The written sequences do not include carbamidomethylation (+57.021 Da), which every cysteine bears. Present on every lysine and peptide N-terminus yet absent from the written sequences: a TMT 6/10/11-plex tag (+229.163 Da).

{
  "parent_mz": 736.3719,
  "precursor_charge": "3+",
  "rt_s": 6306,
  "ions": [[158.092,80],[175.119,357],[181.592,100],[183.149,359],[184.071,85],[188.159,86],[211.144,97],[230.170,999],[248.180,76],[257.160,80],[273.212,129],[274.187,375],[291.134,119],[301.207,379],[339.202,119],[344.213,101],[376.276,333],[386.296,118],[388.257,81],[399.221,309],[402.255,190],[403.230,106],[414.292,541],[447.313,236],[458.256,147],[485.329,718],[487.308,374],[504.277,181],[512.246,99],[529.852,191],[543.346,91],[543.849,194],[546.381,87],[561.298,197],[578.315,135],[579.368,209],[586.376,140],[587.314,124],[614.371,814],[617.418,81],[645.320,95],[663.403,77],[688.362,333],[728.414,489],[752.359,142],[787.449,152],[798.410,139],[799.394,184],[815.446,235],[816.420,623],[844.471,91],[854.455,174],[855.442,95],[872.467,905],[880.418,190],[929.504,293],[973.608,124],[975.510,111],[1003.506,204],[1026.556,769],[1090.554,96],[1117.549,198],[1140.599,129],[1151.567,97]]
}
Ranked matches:
- ALAENSGMNPIQTM(+15.99)TEVR (confident)
Precursor error: +0.6 ppm
Matched intensity: 72%
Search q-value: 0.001
Order not shown by the fragments: P10-I11, T13-M14
Assigned peaks: y1 175.119, y2 274.187, y3 403.230, y4 504.277, y6 752.359, y7 880.418, y9 1090.554, b1 301.207, b2 414.292, b3 485.329, b4 614.371, b5 728.414, b6 815.446, b7 872.467, b8 1003.506, b9 1117.549, y1-NH3 158.092, y2-NH3 257.160, y5-CH4SO 587.314, y6-CH4SO 688.362, y7-CH4SO 816.420, y8-CH4SO 929.504, y9-CH4SO 1026.556, y10-CH4SO 1140.599, b7-H2O 854.455, b7-NH3 855.442, a1 273.212, a2 386.296, a4 586.376, a6 787.449, a7 844.471, a8 975.510, int(PI-CO) 183.149, int(PI) 211.144, int(PIQ) 339.202, cleaved tag 230.170

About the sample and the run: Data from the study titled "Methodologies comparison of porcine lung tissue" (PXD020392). Source species: Sus scrofa domesticus. Experimental condition: material: lung tissue; tmt mix: control and hydrogen sulfide inhalation lung samples; fraction: fraction 4. Digestion enzyme: trypsin. The mass spectrometer used was Orbitrap Fusion Lumos, with HCD as the fragmentation method.